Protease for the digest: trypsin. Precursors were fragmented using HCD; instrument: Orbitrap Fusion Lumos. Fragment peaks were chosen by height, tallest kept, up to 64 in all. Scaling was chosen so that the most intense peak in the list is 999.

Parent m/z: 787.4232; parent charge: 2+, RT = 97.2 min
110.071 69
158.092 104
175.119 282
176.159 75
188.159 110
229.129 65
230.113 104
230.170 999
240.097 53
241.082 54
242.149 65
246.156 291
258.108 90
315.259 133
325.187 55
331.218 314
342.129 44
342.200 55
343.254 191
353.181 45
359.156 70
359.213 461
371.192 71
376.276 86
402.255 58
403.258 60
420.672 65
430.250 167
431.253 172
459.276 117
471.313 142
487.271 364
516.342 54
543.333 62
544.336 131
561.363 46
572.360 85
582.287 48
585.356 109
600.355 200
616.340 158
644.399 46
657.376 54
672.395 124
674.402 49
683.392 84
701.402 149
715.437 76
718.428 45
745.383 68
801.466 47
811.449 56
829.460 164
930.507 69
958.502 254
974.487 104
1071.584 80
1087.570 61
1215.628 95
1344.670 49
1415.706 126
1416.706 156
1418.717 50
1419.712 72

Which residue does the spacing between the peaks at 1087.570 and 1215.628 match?
Subtraction gives 128.058, which matches the residue mass of glutamine (Q) (128.059).

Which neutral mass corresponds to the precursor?
It is 1572.832 Da, since (m/z − 1.00728) × 2 gives that value.

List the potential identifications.
(tmt)-EQLTQELQEAR
Match probability: 0.99

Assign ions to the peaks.
175.119: y1
246.156: y2
616.340: y5
745.383: y6
974.487: y8
1087.570: y9
1215.628: y10
359.213: b1
487.271: b2
600.355: b3
701.402: b4
829.460: b5
958.502: b6
1071.584: b7
158.092: y1-17
229.129: y2-17
683.392: b4-18
811.449: b5-18
331.218: a1
459.276: a2
572.360: a3
801.466: a5
930.507: a6
230.113: internal TQ
240.097: internal QE-18
242.149: internal QL
258.108: internal QE
353.181: internal QEL-18
359.156: internal TQE
371.192: internal QEL
230.170: whole tag

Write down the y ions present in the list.
y1, y2, y5, y6, y8, y9 and y10.

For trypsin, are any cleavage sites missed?
Missed sites: 0.